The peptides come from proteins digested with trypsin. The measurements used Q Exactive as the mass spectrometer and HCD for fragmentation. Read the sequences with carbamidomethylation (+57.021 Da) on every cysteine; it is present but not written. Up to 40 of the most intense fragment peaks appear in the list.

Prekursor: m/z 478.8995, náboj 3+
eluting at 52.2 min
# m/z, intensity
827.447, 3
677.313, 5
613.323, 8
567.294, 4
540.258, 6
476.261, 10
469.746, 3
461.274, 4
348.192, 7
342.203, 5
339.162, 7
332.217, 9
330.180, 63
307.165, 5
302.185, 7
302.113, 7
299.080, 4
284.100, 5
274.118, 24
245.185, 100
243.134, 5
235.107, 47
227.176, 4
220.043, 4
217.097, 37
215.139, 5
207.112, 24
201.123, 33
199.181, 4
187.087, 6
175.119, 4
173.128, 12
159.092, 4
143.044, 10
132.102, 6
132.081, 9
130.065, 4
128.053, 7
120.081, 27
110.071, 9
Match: DWLETLHFAM(ox)R
Certainty: 90%
Alternative assignments: nothing close
Theoretical neutral mass: 1433.6762 Da
Precursor error: +0.3 ppm
Explained intensity: 23%
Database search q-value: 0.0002
Neutral mass: 1433.677 Da
Interpreted peaks:
- 175.12: y1
- 540.26: y4
- 677.31: y5
- 339.16: y5++
- 567.29: y9++
- 302.11: b2
- 476.26: y4-CH4SO
- 613.32: y5-CH4SO
- 307.17: y5-CH4SO++
- 827.45: y7-CH4SO
- 284.10: b2-H2O
- 274.12: a2
- 110.07: immonium H
- 120.08: immonium F
- 159.09: immonium W